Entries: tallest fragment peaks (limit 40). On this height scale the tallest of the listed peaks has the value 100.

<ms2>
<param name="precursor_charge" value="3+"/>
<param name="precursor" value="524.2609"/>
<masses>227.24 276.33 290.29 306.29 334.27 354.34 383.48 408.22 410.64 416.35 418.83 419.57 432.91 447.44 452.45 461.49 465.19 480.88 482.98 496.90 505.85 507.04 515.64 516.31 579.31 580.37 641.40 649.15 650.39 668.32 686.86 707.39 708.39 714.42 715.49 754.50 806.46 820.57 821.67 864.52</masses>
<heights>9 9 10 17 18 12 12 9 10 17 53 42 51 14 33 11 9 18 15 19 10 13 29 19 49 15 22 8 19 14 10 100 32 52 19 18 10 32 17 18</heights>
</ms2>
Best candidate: FKDGYGPVGAYFLH (prob. 99%)
Modified residues: none
Theoretical neutral mass: 1569.7616 Da
Mass error: -0.5 ppm
Backbone bonds with an ion: 8 of 13
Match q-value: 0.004
Measured neutral mass: 1569.761 Da
Specificity: one end was not made by the enzyme
Fragment ions:
707.39  y6
432.91  b8++
579.31  y4
452.45  y8++
650.39  y5
496.90  b10++
480.88  y9++
864.52  b8
306.29  b5++
416.35  y3
580.37  y4 isotope
668.32  b6
354.34  y6++
383.48  b7++
461.49  b9++
806.46  y7
290.29  y4++
276.33  b2

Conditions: Species listed for the study: Bathymodiolus thermophilus and Bathymodiolus azoricus. The sample: material: gill tissue. The protein sample was treated with trypsin for digestion. Fragment m/z values are accurate only to about 0.5.